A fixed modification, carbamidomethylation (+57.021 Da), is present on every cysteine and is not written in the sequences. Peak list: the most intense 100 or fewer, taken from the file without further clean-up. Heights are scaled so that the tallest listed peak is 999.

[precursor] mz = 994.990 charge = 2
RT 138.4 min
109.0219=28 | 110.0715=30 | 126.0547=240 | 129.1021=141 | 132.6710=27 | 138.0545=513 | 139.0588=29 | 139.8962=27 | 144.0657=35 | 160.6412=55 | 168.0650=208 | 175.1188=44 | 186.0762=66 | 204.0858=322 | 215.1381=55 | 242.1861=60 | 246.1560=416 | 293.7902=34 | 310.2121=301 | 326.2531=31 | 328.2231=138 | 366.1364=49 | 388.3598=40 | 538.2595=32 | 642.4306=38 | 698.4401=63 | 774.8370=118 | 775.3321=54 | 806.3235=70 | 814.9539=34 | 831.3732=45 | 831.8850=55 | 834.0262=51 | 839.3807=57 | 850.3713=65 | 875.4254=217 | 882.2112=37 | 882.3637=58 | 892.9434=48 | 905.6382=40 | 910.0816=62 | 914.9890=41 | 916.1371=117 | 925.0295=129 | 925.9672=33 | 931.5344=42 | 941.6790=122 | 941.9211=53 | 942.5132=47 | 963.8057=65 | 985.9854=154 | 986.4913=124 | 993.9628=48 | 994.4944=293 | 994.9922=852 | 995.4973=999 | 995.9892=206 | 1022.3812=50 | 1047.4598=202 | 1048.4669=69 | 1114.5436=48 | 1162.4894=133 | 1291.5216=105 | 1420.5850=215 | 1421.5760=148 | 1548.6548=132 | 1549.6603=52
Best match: LTILKEEDGDAGKEEDAR
Match confidence: 99%
Molecular formula: C82H137N23O34 | Matched intensity: 56% | Cleavages seen: 10 of 17 | From protein: Succinyl-CoA:3-ketoacid coenzyme A transferase 2, mitochondrial (OXCT2, Q9BYC2) | Location: 282-299 | Species: Homo sapiens | Neutral mass: 1987.965 Da | Order not fixed by the main ion series: L1-T2, G9-D10, A11-D16
Matched peaks:
y1+ 175.1188
b2+ 215.1381
internal LK 242.1861
y2+ 246.1560
b3-H2O+ 310.2121
b3+ 328.2231
b6+ 698.4401
y14++ 774.8370
y14++ 13C 775.3321
y15++ 831.3732
y8+ 875.4254
b8+ 942.5132
prec-H2O++ 985.9854
prec-H2O++ 13C 986.4913
prec++ 994.9922
prec++ 13C 995.4973
y10+ 1047.4598
y10+ 13C 1048.4669
b10+ 1114.5436
y11+ 1162.4894
y12+ 1291.5216
y13+ 1420.5850
y13+ 13C 1421.5760
y14+ 1548.6548
y14+ 13C 1549.6603

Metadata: Sampled organism(s): Homo sapiens. Sample details: material: ejaculated spermatozoa. Protease for the digest: trypsin. The data were collected using HCD fragmentation.